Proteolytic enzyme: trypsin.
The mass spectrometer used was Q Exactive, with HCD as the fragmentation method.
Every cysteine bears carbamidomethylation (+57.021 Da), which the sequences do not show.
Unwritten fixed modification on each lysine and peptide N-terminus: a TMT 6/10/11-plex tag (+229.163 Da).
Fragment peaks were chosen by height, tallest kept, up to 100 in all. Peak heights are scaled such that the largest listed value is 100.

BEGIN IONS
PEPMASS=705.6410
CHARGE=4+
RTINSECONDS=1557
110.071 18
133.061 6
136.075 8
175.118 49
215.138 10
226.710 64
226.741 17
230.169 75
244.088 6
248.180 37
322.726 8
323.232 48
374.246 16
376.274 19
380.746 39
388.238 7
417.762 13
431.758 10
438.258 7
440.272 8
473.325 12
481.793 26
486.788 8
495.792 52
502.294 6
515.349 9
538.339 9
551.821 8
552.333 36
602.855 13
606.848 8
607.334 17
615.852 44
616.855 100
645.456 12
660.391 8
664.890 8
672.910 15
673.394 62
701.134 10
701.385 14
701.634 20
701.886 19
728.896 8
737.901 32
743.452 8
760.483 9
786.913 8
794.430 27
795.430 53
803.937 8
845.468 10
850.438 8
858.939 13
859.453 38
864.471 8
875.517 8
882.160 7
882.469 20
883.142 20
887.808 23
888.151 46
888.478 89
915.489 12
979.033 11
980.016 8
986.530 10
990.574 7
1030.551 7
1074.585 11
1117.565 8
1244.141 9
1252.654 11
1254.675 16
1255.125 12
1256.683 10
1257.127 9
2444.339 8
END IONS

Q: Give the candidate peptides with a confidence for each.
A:
  KGMSQLELEDQVQDDLKR | 99%

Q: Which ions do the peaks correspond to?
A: 175.118 -> y1, 230.169 -> whole tag, 244.088 -> int(DQ), 322.726 -> b2++, 323.232 -> y3++, 380.746 -> y4++, 431.758 -> b4++, 438.258 -> y5++, 486.788 -> b5-H2O++, 495.792 -> b5++, 502.294 -> y6++, 515.349 -> y2-NH3, 551.821 -> y7++, 552.333 -> b6++, 606.848 -> y8-H2O++, 607.334 -> y8-NH3++, 615.852 -> y8++, 616.855 -> b7++, 645.456 -> y3, 664.890 -> b8-NH3++, 673.394 -> b8++, 701.134 -> p-H2O++++, 701.385 -> p-NH3++++, 701.634 -> p-NH3++++ isotope, 701.886 -> p-NH3++++ 2nd isotope, 743.452 -> y4-NH3, 760.483 -> y4, 786.913 -> b10-NH3++, 794.430 -> y11++, 795.430 -> b10++, 858.939 -> y12++, 859.453 -> b11++, 875.517 -> y5, 882.469 -> b17+++, 915.489 -> y13++, 986.530 -> y6-NH3, 990.574 -> b5

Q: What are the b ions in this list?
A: b2, b4, b5, b6, b7, b8, b10, b11 and b17.

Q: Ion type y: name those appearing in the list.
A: y1, y3, y4, y5, y6, y7, y8, y11, y12 and y13.